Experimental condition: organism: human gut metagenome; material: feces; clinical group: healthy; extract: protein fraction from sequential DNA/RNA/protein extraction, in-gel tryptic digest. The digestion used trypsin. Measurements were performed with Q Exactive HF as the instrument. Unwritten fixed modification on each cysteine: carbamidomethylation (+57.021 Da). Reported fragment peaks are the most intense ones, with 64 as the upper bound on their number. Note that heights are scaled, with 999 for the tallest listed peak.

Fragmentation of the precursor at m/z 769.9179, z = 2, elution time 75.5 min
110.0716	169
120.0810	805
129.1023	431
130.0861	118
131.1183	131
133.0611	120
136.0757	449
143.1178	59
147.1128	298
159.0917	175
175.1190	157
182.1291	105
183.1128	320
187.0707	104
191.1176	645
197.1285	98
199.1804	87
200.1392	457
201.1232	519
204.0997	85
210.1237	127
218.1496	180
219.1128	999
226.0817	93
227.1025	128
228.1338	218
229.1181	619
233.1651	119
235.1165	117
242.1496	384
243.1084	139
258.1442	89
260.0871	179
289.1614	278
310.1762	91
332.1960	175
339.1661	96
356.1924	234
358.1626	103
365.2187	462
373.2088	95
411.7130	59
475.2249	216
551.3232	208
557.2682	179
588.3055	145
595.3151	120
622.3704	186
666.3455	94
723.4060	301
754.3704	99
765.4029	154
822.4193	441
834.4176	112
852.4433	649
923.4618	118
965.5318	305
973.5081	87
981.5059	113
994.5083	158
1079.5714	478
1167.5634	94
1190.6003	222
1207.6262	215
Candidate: AFIQNIETASVFAK
Match probability: 0.99
Precursor error: +4.7 ppm; Intensity explained: 59%; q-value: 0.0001; Measured neutral mass: 1537.821 Da; Residues whose order the peaks leave open: A1-F2, T8-A9, S10-V11
Assigned peaks: 120.0810 (imm(F)), 129.1023 (y1-H2O), 130.0861 (y1-NH3), 147.1128 (y1), 191.1176 (a2), 200.1392 (y2-H2O), 201.1232 (y2-NH3), 218.1496 (y2), 219.1128 (b2), 228.1338 (NI internal), 242.1496 (IQ internal), 243.1084 (QN internal), 258.1442 (ASV internal), 332.1960 (b3), 356.1924 (IQN internal), 365.2187 (y3), 551.3232 (y5), 557.2682 (b5-NH3), 595.3151 (y11-H2O++), 723.4060 (y7), 852.4433 (y8), 965.5318 (y9), 1079.5714 (y10), 1190.6003 (y11-NH3), 1207.6262 (y11)